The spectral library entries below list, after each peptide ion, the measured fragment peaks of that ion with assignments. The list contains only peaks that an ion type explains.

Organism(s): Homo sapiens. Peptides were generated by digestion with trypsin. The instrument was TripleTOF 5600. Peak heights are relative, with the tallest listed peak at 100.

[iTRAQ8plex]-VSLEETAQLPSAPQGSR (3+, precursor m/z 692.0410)
102.055 [6] imm E
157.096 [4] internal PS-CO
167.082 [8] internal PS-H2O
175.121 [4] y1
185.090 [3] internal PS
200.105 [8] internal AQ
226.118 [6] internal PQ
301.158 [3] y3-H2O
305.215 [5] cleaved tag
319.168 [5] y3
376.289 [5] a1
400.212 [6] y8++
404.281 [29] b1
473.302 [12] b2-H2O
481.238 [4] internal PSAPQ
491.308 [9] b2
527.255 [8] y5-NH3
544.286 [21] y5
576.399 [3] a3
586.384 [4] b3-H2O
604.391 [18] b3
615.332 [5] y6
702.351 [13] y7
733.439 [24] b4
799.407 [100] y8
862.484 [16] b5
912.485 [7] y9
945.529 [16] b6-H2O
1016.559 [5] b7-H2O
1034.572 [2] b7
1040.567 [4] y10
1162.613 [16] b8
Match probability: 99%

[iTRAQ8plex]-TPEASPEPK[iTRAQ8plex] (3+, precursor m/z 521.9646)
305.209 [11] cleaved tag
387.735 [4] y4++
406.255 [35] b1
451.314 [30] y1
530.359 [4] y2-H2O
548.370 [100] y2
632.352 [22] b3
659.398 [5] y3-H2O
772.414 [11] b5-H2O
774.462 [8] y4
790.432 [9] b5
Match probability: 99%

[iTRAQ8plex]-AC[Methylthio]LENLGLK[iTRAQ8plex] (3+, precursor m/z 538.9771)
102.055 [5] imm E
200.139 [3] internal NL-CO
228.135 [6] internal NL
244.094 [5] internal EN
348.254 [6] a1
376.250 [60] b1
451.317 [100] y1
525.244 [51] b2
564.401 [29] y2
621.419 [57] y3
638.327 [32] b3
767.377 [22] b4
853.418 [5] a5
881.415 [47] b5
Match probability: 99%

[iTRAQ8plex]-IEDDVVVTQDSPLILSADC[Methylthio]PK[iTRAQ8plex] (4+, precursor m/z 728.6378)
211.143 [25] internal PL
305.214 [19] cleaved tag
418.294 [31] b1
451.319 [31] y1
548.370 [90] y2
662.368 [19] b3
697.362 [26] y3
777.380 [53] b4
812.382 [19] y4
876.458 [100] b5
975.543 [57] b6
1074.590 [6] b7
Match probability: 99%

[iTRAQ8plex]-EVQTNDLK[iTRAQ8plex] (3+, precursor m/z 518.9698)
228.133 [5] internal VQ
305.211 [15] cleaved tag
406.264 [8] a1
434.256 [100] b1
451.317 [75] y1
505.329 [9] a2
515.313 [4] b2-H2O
533.323 [41] b2
564.405 [17] y2
661.385 [19] b3
679.437 [8] y3
744.427 [4] b4-H2O
762.435 [5] b4
793.482 [7] y4
876.470 [4] b5
991.495 [7] b6
Match probability: 99%